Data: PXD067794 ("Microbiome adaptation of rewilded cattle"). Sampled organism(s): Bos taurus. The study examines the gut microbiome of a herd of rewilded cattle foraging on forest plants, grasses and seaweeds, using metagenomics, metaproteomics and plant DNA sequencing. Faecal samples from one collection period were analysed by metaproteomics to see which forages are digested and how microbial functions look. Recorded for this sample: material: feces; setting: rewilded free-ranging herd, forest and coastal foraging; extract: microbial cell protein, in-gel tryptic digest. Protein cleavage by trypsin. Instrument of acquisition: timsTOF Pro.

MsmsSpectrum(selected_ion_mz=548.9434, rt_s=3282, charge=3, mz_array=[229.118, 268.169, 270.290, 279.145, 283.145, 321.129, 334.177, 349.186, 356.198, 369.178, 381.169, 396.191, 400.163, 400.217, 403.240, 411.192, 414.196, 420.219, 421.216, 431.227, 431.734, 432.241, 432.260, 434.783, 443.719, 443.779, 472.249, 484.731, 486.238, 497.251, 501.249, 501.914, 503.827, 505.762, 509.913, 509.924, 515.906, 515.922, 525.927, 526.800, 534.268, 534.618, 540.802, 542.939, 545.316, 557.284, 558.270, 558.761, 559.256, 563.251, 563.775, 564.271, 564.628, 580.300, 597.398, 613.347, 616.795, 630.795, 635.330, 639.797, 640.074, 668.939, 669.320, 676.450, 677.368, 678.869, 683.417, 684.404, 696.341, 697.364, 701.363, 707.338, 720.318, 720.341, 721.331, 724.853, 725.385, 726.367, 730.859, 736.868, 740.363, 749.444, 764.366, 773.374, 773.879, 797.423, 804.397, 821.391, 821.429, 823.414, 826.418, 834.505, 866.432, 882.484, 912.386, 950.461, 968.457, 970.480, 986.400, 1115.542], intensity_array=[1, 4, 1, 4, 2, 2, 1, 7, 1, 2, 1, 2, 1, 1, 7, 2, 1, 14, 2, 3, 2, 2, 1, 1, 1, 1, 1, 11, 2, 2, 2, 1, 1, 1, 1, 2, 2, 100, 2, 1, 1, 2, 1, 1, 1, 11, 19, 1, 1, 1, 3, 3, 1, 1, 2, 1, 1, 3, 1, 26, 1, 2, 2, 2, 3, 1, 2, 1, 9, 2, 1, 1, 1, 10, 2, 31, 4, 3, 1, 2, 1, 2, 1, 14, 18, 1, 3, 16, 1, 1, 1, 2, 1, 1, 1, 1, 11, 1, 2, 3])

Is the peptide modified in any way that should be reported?
No, none to report.

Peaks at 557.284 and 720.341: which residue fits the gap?
It works out to 163.057, which fits tyrosine (Y) (residue mass 163.063).

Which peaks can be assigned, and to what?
{"279.145": "y5^2+", "334.177": "int GLY", "349.186": "y3", "396.191": "int FFT", "411.192": "y7^2+", "420.219": "y4", "431.227": "int PGLY", "484.731": "y8^2+", "515.922": "y13^3+", "542.939": "precursor-H2O^3+", "557.284": "y5", "558.270": "y9^2+", "559.256": "int YFFT", "630.795": "y10-H2O^2+", "639.797": "y10^2+", "677.368": "b6", "696.341": "y11^2+", "720.341": "y6", "724.853": "y12^2+", "764.366": "y13-H2O^2+", "773.374": "y13^2+", "773.879": "y13^2+ isotope", "821.391": "y7", "950.461": "y8-H2O", "968.457": "y8", "1115.542": "y9"}

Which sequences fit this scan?
VPGLYFFTYHASSR (0.99)